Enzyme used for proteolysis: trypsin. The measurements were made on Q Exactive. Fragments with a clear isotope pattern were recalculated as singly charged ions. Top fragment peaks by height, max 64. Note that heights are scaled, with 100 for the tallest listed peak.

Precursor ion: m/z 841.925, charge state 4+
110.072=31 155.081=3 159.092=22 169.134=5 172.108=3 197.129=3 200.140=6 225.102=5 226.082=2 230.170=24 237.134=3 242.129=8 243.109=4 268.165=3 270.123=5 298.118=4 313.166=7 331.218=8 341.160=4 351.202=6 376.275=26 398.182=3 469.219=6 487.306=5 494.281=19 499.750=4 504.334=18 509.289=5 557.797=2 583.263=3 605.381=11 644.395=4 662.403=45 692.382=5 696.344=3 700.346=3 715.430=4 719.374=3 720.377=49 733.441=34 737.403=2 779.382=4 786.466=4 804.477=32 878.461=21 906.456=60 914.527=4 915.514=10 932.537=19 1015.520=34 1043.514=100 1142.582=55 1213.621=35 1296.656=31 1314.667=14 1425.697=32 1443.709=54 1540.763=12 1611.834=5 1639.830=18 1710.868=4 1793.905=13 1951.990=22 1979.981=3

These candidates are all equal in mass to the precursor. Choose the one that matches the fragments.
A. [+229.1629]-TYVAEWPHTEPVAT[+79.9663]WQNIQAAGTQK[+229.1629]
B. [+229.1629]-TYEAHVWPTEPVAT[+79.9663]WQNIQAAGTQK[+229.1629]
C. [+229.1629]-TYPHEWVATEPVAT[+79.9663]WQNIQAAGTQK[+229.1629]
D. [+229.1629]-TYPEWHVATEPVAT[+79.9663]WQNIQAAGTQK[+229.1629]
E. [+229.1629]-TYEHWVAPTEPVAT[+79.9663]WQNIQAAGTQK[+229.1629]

D ([+229.1629]-TYPEWHVATEPVAT[+79.9663]WQNIQAAGTQK[+229.1629]).

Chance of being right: 99%
Peak labels: 1043.514 [b6] | 906.456 [b5] | 1142.582 [b7] | 1443.709 [b10] | 720.377 [b4] | 662.403 [y4] | 1213.621 [b8] | 733.441 [y5] | 1015.520 [a6] | 804.477 [y6] | 1425.697 [b10-H2O] | 110.072 [H immonium] | 1296.656 [b9-H2O] | 376.275 [y1] | 230.170 [tag ion] | 159.092 [W immonium] | 878.461 [a5] | 494.281 [b2] | 932.537 [y7] | 504.334 [y2] | 1639.830 [b12] | 1314.667 [b9] | 1793.905 [b14-H3PO4] | 1540.763 [b11] | 605.381 [y3] | 915.514 [y7-NH3] | 331.218 [b1] | 169.134 [PV-CO internal] | 692.382 [a4] | 1611.834 [a12] | 487.306 [y2-NH3] | 715.430 [y5-H2O] | 1710.868 [b13] | 644.395 [y4-H2O] | 786.466 [y6-H2O] | 243.109 [QN internal] | 914.527 [y7-H2O] | 1979.981 [b15-H3PO4] | 237.134 [HV internal] | 197.129 [PV internal] | 268.165 [PVA internal] | 737.403 [y11++]